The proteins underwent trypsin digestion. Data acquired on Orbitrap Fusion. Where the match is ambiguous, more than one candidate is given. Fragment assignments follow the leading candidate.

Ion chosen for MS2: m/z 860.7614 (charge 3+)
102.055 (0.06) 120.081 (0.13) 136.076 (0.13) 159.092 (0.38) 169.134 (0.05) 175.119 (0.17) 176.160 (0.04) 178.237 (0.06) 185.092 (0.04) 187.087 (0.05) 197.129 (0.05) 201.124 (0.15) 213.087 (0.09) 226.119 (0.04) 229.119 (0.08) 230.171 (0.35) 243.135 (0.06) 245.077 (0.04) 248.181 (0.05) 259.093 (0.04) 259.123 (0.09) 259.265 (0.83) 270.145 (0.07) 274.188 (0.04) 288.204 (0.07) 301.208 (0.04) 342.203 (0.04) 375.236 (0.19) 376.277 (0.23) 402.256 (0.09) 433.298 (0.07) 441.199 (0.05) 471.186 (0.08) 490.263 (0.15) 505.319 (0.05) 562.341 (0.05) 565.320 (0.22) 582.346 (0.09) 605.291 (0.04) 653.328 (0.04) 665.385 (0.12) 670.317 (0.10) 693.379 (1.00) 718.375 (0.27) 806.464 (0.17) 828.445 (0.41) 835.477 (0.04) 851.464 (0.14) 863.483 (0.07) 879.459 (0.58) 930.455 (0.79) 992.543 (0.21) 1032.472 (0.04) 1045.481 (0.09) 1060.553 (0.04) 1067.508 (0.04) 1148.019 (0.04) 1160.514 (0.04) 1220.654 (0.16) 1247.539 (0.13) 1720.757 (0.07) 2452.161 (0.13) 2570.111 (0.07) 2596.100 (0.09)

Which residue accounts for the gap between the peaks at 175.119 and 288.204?
The two peaks differ by 113.085; this matches leucine or isoleucine (L/I), residue mass 113.084.

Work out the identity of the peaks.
[(175.119, "y1"), (288.204, "y2"), (375.236, "y3"), (490.263, "y4"), (605.291, "y5"), (718.375, "y6"), (930.455, "y8"), (1045.481, "y9"), (1160.514, "y10"), (1247.539, "y11"), (301.208, "b1"), (402.256, "b2"), (565.320, "b3"), (693.379, "b4"), (879.459, "b5"), (992.543, "b6"), (1220.654, "b8"), (665.385, "a4"), (851.464, "a5"), (185.092, "internal-DP-CO"), (201.124, "internal-IS"), (213.087, "internal-DP"), (229.119, "internal-ID"), (342.203, "internal-LID"), (441.199, "internal-DPDL"), (136.076, "immonium Y"), (159.092, "immonium W"), (230.171, "whole tag")]

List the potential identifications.
1) (tmt)-ATYQWLIDISDDPDLN(deam)DSLR, 99%

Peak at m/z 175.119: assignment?
It is y1 at m/z 175.119: the last residue (R), charge 1+.

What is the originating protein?
Protein CotJC (cotJC, Q45538), residues 140 to 159.

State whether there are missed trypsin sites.
Missed cleavages: none.